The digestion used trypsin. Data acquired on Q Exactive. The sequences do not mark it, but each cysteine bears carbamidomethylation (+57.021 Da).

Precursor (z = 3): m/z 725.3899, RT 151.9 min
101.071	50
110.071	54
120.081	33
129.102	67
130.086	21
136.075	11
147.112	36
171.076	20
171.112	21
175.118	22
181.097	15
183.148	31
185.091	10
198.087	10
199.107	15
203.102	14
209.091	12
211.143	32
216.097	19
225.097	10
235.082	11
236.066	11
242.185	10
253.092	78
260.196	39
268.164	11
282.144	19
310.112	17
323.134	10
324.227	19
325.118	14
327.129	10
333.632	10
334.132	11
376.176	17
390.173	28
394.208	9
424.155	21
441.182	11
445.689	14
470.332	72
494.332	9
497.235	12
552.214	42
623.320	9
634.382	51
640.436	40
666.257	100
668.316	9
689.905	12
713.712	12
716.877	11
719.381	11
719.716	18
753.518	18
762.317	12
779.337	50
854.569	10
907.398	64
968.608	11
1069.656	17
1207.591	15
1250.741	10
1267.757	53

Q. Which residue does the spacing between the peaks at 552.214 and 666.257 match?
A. The gap equals 114.043 and corresponds to asparagine (N), which has a residue mass of 114.043.

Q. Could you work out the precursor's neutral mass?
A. It comes to 2173.148 Da, via (m/z − 1.00728) × 3.

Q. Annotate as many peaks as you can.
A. y1 +K (147.112); y2 +L (260.196); y4 +PL (470.332); y6 +GL (640.436); y7 +L (753.518); y8 +T (854.569); y9 +N (968.608); y10 +T (1069.656); y12 +PT (1267.757); y12^2 (634.382); b2 +DH (253.092); b3 +G (310.112); b4 +N (424.155); b5 +Q (552.214); b6 +N (666.257); b6^2 (333.632); b7 +I (779.337); b7^2 (390.173); b8 +Q (907.398); y1-H2O (129.102); y1-NH3 (130.086); y2-H2O (242.185); y12-NH3 (1250.741); y13-NH3^2 (689.905); b2-H2O (235.082); b6-NH3^2 (325.118); b7-NH3 (762.317); b8-NH3^2 (445.689); a2 (225.097); precursor-H2O^3 (719.381); precursor-NH3^3 (719.716); internal LG (171.112); internal PT-H2O (181.097); internal LP-CO (183.148); internal TT-H2O (185.091); internal TN-H2O (198.087); internal PT (199.107); internal TT (203.102); internal LP (211.143); internal TN (216.097); internal GLP (268.164); internal LPL (324.227); imm Q (101.071); imm H (110.071)

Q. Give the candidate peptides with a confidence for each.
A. DHGNQNIQPTTNTLGLPLLK, almost certain

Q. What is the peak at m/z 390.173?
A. Ion b7^2 is the peak at m/z 390.173: the first 7 residues (DHGNQNI), charge 2+.

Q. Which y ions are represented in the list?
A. y1, y2, y4, y6, y7, y8, y9, y10 and y12.

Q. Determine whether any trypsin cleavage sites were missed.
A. None.

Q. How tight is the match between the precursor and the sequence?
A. m/z calculated: 725.3903. Resulting error: -0.6 ppm.